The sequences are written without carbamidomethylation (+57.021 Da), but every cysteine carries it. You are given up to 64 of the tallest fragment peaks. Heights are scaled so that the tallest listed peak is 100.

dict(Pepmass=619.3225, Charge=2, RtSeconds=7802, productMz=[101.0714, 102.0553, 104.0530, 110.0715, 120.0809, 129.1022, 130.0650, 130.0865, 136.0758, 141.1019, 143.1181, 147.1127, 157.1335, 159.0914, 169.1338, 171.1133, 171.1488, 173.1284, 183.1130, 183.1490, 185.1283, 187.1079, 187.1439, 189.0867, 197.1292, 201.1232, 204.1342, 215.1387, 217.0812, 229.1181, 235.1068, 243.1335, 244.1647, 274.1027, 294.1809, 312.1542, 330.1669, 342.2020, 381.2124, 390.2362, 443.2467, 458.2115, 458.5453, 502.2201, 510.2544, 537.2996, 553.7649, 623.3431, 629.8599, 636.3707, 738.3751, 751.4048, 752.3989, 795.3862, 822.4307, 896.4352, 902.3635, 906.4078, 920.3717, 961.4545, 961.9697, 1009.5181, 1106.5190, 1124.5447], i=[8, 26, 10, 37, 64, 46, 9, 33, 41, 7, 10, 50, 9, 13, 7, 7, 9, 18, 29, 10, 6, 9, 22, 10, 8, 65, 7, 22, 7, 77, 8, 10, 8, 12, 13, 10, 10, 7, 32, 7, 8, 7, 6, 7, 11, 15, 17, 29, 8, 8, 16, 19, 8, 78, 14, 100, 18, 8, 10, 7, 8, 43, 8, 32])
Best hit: LDLTGDLESFK - 0.99
Modified residues: none
Monoisotopic mass: 1236.6238 Da
Precursor error: +5.4 ppm
Protein: Rho GDP-dissociation inhibitor 1 (ARHGDIA, P52565)
Location: 88-98
Taxon: Homo sapiens
Precursor neutral mass: 1236.630 Da
Assignments:
mz,ion
147.11,y1
294.18,y2
381.21,y3
510.25,y4
623.34,y5
795.39,y7
896.44,y8
1009.52,y9
1124.54,y10
229.12,b2
342.20,b3
443.25,b4
129.10,y1-H2O
130.09,y1-NH3
201.12,a2
187.14,internal LT-CO
189.09,internal ES-CO
197.13,internal LT-H2O
215.14,internal LT
217.08,internal ES
235.11,internal SF
243.13,internal LE
274.10,internal TGD
312.15,internal DLT-H2O
330.17,internal DLT
102.06,E immonium
120.08,F immonium

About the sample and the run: The sample was obtained from Homo sapiens. Recorded for this sample: method: Q Exactive, LC-MS/MS. The fragments were produced by HCD.